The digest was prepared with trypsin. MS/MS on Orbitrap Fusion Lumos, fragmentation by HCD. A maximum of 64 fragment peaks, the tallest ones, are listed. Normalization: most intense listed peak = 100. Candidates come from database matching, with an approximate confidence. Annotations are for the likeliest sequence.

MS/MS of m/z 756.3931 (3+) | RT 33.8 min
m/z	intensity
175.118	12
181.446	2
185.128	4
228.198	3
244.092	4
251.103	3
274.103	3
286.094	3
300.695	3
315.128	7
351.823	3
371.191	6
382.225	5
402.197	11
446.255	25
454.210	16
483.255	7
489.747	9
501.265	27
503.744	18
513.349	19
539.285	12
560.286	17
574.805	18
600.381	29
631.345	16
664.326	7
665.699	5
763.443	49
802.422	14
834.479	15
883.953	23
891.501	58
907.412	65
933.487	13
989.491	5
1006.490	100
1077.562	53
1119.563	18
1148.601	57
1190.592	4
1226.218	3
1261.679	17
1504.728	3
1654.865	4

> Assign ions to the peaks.
175.118 [y1 +R] | 513.349 [y4 +PIK] | 600.381 [y5 +S] | 300.695 [y5²⁺] | 763.443 [y6 +Y] | 382.225 [y6²⁺] | 834.479 [y7 +A] | 891.501 [y8 +G] | 446.255 [y8²⁺] | 1077.562 [y10 +AD] | 539.285 [y10²⁺] | 1148.601 [y11 +A] | 574.805 [y11²⁺] | 1261.679 [y12 +I] | 631.345 [y12²⁺] | 802.422 [y16²⁺] | 883.953 [y17²⁺ +Y] | 933.487 [y18²⁺ +V] | 274.103 [b3 +SGE] | 402.197 [b4 +K] | 501.265 [b5 +V] | 664.326 [b6 +Y] | 907.412 [b9 +GDA] | 454.210 [b9²⁺] | 503.744 [b10²⁺ +V] | 1119.563 [b11 +I] | 560.286 [b11²⁺] | 1190.592 [b12 +A] | 1504.728 [b16] | 483.255 [b5-H2O] | 185.128 [IA internal] | 244.092 [GDA internal] | 251.103 [YS internal] | 315.128 [AADG internal] | 371.191 [IAAD internal]

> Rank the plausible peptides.
SGEKVYGDAVIAADGAYSPIKR
Conf.: confident, 99%

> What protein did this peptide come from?
Geranylgeranyl reductase (MSMEI_0998, I7G7T9), residues 143 to 164.

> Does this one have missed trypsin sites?
The missed-cleavage count is 2, with no cut after K4 and K21.